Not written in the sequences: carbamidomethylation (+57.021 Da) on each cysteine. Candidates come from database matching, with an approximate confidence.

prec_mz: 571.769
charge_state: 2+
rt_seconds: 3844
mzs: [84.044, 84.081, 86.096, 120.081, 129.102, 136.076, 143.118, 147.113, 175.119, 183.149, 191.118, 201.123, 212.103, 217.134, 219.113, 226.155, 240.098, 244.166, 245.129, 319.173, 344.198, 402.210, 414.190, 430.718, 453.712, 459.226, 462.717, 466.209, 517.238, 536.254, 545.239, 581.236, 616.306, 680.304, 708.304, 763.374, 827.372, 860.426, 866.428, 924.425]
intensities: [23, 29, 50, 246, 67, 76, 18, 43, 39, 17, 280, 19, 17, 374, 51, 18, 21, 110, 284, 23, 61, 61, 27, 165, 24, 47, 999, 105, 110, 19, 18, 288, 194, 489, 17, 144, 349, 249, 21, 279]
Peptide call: AFPFVDM[Oxidation]SGR
Match probability: 99%
Not ruled out: none
PTMs: oxidation on M7 | Chemical formula: C51H75N13O15S | Matched intensity: 90% | Cleavages seen: 8 of 9 | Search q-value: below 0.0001 | Protein match: Protein NLRC3 (KIW84_023345, A0A9D4YDX6) | Precursor neutral mass: 1141.523 Da | Residues the ladder does not order: S8-G9
Matched peaks:
y1 175.12
y3 319.17
y4 466.21
y5 581.24
y6 680.30
y7 827.37
y7(2+) 414.19
y8 924.43
y8(2+) 462.72
y9(2+) 536.25
b2 219.11
y4-CH4SO 402.21
y5-CH4SO 517.24
y6-CH4SO 616.31
y7-CH4SO 763.37
y8-CH4SO 860.43
y8-CH4SO(2+) 430.72
y8-H2O(2+) 453.71
a2 191.12
int FP-CO 217.13
int FP 245.13
int PFV 344.20
int PFVD 459.23
immonium F 120.08

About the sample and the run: Sample source (organism): Lathyrus oleraceus. Conditions of this sample: material: chloroplast membrane fraction; extract: sucrose gradient membrane fraction, in-gel tryptic digest. Proteolysis was carried out with trypsin. The peptides were measured on Orbitrap Eclipse.